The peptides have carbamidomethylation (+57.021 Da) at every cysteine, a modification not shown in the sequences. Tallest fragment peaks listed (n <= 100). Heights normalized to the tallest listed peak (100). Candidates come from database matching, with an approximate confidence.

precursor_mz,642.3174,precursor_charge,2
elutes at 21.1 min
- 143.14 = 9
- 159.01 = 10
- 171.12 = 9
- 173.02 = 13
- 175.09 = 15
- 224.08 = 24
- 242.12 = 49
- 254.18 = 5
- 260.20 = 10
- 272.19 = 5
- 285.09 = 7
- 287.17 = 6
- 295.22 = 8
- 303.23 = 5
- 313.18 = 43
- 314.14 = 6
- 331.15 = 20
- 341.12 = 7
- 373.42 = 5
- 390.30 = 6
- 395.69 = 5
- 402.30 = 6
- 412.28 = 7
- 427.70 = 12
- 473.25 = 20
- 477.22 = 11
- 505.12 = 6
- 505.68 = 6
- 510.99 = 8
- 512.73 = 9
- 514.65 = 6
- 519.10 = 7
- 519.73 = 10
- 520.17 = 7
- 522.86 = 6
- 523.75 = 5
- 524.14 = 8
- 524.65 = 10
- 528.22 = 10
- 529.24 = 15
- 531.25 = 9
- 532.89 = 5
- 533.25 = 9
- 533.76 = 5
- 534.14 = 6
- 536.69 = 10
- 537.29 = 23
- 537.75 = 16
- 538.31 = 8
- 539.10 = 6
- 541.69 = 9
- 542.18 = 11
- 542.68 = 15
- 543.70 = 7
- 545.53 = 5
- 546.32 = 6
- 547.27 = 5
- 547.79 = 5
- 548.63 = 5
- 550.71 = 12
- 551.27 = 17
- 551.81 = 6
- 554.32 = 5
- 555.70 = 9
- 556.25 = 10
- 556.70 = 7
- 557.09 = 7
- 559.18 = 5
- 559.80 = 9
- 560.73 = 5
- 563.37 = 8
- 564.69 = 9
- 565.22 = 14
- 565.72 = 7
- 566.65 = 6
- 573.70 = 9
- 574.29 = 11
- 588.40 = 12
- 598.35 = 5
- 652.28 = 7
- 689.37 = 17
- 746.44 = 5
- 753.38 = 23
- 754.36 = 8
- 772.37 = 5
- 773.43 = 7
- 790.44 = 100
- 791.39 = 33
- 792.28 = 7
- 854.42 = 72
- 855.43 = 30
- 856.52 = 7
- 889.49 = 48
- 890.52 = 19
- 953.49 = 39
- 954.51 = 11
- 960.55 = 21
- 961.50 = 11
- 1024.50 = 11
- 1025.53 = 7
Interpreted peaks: y_1 at 175.09 | y_3 at 390.30 | y_4 at 537.29 | y_5 at 652.28 | y_6 at 753.38 | y_7 at 854.42 | y_7++ at 427.70 | y_8 at 953.49 | y_8++ at 477.22 | y_9 at 1024.50 | y_9++ at 512.73 | y_10++ at 563.37 | b_2 at 159.01 | b_3 at 260.20 | b_4 at 331.15 | b_6 at 531.25 | b_3-H2O at 242.12 | b_4-H2O at 313.18 | b_5-H2O at 412.28 | a_5 at 402.30 | y_6 M+1 at 754.36 | y_7 M+1 at 855.43 | y_8 M+1 at 954.51 | y_9 M+1 at 1025.53
Peptide matches:
1. ASTAVTTDM[Oxidation]SKR	99%
Modified residues: oxidation on M9; Precursor error: +1.2 ppm; Backbone bonds with an ion: 9 of 11; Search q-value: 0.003; Precursor neutral mass: 1282.620 Da

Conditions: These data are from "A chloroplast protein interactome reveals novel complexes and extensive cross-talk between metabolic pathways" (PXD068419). The sample comes from Chlamydomonas reinhardtii. The sample: material: cells; genotype: expressing Venus-3xFLAG-tagged chloroplast protein; treatment: anti-FLAG affinity purification; medium: TP medium, air bubbling, 150 umol photons m-2 s-1 light; extract: FLAG pull-down eluate, in-gel tryptic digest. Enzymatic digestion was performed using trypsin. MS used: Orbitrap Fusion Lumos. Fragment m/z values are accurate only to about 0.5.